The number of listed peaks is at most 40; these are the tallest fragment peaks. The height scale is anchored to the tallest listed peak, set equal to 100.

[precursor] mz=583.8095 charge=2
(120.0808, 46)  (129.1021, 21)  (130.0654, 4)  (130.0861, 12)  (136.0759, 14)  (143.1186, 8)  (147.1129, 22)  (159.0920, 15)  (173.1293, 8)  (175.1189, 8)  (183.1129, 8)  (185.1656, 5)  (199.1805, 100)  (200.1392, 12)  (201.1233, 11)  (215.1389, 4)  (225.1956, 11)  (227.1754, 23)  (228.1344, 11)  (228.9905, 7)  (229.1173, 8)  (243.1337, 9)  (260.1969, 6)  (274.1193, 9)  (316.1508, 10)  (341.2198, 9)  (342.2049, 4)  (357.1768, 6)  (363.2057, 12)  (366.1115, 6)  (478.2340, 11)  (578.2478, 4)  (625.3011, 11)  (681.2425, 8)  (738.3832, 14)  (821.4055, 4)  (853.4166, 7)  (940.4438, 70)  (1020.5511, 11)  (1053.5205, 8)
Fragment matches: 147.1129 y1; 260.1969 y2; 363.2057 y3; 478.2340 y4; 625.3011 y5; 738.3832 y6; 853.4166 y7; 940.4438 y8; 1053.5205 y9; 227.1754 b2; 129.1021 y1-H2O; 130.0861 y1-NH3; 199.1805 a2; 173.1293 internal IS-CO; 183.1129 internal IS-H2O; 201.1233 internal IS; 229.1173 internal DL; 316.1508 internal ISD; 366.1115 internal FDC; 120.0808 imm F
First choice: LISDLFDCIK (99%)
Calculated mass: 1165.6053 Da
Precursor error: -0.7 ppm
Intensity explained: 72%
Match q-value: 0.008
Order taken from the database: none

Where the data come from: Sample details: organism: Metallosphaera javensis; material: whole cells; treatment: none (host monoculture). Digestion was done with trypsin. The spectra come from Orbitrap Exploris 480, and fragmentation was by HCD.